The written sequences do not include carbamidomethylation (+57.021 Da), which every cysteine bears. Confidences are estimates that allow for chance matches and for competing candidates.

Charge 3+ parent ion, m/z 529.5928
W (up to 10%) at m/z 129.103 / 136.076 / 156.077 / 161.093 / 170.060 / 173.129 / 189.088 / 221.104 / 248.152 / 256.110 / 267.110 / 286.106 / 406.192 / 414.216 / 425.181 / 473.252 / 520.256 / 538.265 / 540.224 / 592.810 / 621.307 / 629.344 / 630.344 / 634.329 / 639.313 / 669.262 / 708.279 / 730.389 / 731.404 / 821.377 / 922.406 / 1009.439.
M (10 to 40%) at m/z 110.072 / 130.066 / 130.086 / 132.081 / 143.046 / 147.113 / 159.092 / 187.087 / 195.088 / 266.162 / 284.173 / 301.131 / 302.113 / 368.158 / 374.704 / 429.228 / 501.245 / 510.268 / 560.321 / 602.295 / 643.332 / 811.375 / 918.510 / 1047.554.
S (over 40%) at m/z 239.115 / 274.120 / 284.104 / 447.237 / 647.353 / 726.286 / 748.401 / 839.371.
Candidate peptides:
  DWTHQ(+0.98)GITSLYHK, 0.99
Modifications: deamidation on Q5 | Mass error: +2.6 ppm | Matched intensity: 81% | Source protein: Phosphatidate phosphatase LPIN3 (LPIN3, Q9BQK8) | Order not fixed by the main ion series: D1-W2
Peak labels: {"147.113": "y1", "284.173": "y2", "447.237": "y3", "560.321": "y4", "647.353": "y5", "748.401": "y6", "374.704": "y6²⁺", "918.510": "y8", "1047.554": "y9", "592.810": "y10²⁺", "643.332": "y11²⁺", "302.113": "b2", "540.224": "b4", "669.262": "b5", "726.286": "b6", "839.371": "b7", "129.103": "y1-H2O", "130.086": "y1-NH3", "266.162": "y2-H2O", "429.228": "y3-H2O", "629.344": "y5-H2O", "730.389": "y6-H2O", "634.329": "y11-H2O²⁺", "284.104": "b2-H2O", "708.279": "b6-H2O", "922.406": "b8-H2O", "1009.439": "b9-H2O", "274.120": "a2", "811.375": "a7", "161.093": "internal-TS-CO", "189.088": "internal-TS", "221.104": "internal-TH-H2O", "239.115": "internal-TH", "267.110": "internal-HQ(+0.98)", "301.131": "internal-YH", "368.158": "internal-THQ(+0.98)", "414.216": "internal-LYH", "425.181": "internal-THQ(+0.98)G", "501.245": "internal-SLYH", "110.072": "H immonium", "136.076": "Y immonium", "159.092": "W immonium"}

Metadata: Material from Homo sapiens was analysed. The peptides come from proteins digested with trypsin. Fragment ions were generated by HCD.